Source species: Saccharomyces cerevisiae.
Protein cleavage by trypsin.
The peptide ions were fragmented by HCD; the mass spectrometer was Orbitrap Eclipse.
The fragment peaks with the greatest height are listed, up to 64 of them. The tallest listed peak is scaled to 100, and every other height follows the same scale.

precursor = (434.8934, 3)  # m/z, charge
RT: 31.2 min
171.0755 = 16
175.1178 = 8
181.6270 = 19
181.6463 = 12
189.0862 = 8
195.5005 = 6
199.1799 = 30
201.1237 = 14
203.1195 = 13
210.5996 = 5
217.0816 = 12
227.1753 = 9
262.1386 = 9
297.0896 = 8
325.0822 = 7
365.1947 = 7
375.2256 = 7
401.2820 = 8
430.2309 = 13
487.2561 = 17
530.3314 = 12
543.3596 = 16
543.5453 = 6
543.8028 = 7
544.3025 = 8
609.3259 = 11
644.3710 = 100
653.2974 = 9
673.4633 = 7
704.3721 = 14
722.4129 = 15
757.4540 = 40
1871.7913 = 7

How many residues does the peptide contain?
A total of 12 residues.

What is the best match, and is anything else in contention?
  TDLGGHLAYLDK (prob. 99%)

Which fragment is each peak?
189.0862: a2, 217.0816: b2, 262.1386: y2, 365.1947: int LGGH, 375.2256: y3, 430.2309: y7^2, 487.2561: y9^2, 543.8028: y10^2, 544.3025: y10^2 M+1, 609.3259: y5, 722.4129: y6

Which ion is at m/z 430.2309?
The ion observed at m/z 430.2309 is y7^2. It represents the last 7 residues (HLAYLDK), charge 2+.

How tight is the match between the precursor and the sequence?
Theoretical m/z 434.8945; mass error -2.4 ppm.

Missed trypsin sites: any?
No site was missed.